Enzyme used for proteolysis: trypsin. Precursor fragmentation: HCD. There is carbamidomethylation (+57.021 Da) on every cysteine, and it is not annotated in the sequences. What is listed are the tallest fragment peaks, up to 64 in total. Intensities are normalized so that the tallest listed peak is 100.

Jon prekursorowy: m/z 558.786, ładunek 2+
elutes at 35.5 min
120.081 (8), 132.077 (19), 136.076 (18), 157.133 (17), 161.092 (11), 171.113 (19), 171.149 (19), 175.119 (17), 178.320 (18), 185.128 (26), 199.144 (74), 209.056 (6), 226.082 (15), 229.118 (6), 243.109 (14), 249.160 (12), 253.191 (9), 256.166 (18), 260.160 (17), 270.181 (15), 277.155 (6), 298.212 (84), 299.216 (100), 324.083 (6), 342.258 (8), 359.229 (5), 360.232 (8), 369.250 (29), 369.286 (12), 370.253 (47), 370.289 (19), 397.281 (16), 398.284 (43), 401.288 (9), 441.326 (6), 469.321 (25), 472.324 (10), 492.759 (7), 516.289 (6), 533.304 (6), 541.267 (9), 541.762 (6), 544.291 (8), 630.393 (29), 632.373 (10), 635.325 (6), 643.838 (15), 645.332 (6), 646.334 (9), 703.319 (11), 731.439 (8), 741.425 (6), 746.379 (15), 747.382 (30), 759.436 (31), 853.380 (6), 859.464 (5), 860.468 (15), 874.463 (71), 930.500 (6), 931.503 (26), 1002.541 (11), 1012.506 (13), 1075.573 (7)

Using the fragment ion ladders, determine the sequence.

The neutral mass calculated from the precursor m/z 558.786 and charge 2+ is 1115.557 Da.

y series, read from the C-terminus, starting from water plus a proton (19.018):
y1 175.119: +156.101 = R
y3 401.288: +226.169 = tentatively L/I + L/I
y4 472.324: +71.036 = A
y6 630.393: +158.069 = a mass that would fit A + S, or G + T
y7 759.436: +129.043 = E
y8 874.463: +115.027 = D
Step from the last y ion to MH+: 242.10 = a mass that would fit N + Q

Putting the steps together: [242.10]DE[158.069]A[226.169]R. This is not a full sequence.

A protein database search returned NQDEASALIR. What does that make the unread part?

The gap of 242.10 is NQ, calculated 242.102.
The gap of 158.069 is AS, calculated 158.069.
The gap of 226.169 is LI, calculated 226.168.
Whole peptide: calculated 1115.557 Da, measured 1115.557.

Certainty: 0.99
Ions assigned:
mz,ion
175.12,y1
226.08,b2-NH3
243.11,b2
401.29,y3
472.32,y4
492.76,y9-H2O 2+
630.39,y6
741.43,y7-H2O
759.44,y7
874.46,y8
Probable co-eluting peptide: LAALTEQNVR [z=2] - b2 185.13, b3 256.17, b4 369.25, y4 516.29, y5 645.33, y6 746.38, y7 859.46, y8 930.50